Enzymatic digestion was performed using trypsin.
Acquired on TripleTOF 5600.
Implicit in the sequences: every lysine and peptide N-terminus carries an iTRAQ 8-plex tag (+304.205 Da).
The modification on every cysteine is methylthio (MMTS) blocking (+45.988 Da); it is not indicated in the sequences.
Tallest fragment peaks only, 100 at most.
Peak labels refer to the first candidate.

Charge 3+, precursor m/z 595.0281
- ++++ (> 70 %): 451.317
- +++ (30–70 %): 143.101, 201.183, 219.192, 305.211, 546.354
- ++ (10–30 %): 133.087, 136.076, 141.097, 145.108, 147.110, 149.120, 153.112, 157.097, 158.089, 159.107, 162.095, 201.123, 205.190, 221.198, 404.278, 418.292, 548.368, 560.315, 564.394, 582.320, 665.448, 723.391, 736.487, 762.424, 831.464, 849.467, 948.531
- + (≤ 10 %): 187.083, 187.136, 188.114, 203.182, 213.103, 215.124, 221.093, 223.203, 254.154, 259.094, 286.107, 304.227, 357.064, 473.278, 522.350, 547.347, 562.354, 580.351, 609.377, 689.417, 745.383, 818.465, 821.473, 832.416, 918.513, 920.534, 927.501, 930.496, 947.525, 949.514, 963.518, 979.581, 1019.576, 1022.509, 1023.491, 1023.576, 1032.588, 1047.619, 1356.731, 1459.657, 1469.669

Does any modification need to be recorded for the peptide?
Modifications to report: none.

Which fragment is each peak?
{"tag ion": 305.211, "b1+": 418.292, "y1+": 451.317, "b2+": 546.354, "y2+": 564.394, "y3+": 665.448, "y4+": 736.487, "b4+": 762.424, "b5-H2O+": 831.464, "b5+": 849.467, "a6+": 920.534, "b6+": 948.531, "b7+": 1047.619}

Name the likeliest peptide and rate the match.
{"IQTDSVVATLK": "99%"}

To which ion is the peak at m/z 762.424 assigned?
At m/z 762.424 the ion is b4+, which denotes the first 4 residues (IQTD), charge 1+.